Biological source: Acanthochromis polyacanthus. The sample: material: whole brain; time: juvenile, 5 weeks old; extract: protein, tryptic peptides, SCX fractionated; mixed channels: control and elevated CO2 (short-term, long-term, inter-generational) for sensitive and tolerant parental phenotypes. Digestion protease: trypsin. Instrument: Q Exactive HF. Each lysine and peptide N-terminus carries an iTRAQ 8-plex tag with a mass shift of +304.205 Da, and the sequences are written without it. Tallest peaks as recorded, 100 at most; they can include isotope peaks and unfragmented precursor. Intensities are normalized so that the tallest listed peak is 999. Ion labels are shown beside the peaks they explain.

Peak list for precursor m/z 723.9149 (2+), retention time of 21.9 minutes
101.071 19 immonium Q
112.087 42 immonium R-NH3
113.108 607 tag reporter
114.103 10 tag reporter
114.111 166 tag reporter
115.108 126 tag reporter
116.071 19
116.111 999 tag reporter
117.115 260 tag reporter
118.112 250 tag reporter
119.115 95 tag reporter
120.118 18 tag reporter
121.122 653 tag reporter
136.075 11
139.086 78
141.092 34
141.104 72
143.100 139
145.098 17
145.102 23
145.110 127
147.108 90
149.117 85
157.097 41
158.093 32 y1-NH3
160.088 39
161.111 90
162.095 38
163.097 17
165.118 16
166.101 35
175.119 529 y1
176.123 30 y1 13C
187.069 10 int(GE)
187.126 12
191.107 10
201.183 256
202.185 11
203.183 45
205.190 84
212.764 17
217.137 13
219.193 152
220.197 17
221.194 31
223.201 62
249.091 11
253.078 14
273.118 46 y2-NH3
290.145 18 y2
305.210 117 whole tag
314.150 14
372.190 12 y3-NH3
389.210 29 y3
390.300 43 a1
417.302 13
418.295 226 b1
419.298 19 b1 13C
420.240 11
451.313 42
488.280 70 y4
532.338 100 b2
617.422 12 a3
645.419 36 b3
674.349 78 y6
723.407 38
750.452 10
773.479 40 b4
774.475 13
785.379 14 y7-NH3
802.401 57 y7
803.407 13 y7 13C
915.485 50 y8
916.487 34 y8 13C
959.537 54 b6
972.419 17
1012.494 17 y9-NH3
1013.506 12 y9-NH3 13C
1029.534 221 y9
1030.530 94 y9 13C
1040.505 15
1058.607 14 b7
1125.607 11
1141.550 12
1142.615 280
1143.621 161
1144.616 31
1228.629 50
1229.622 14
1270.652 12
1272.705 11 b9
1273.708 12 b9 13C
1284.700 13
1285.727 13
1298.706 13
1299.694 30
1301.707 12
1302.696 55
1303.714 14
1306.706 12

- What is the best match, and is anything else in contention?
  INLQGEVVDR (very strong, 99%)

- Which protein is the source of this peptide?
  Alpha-adducin (A0A3Q1FI44), residues 200 to 209 (shared; other genes: 2).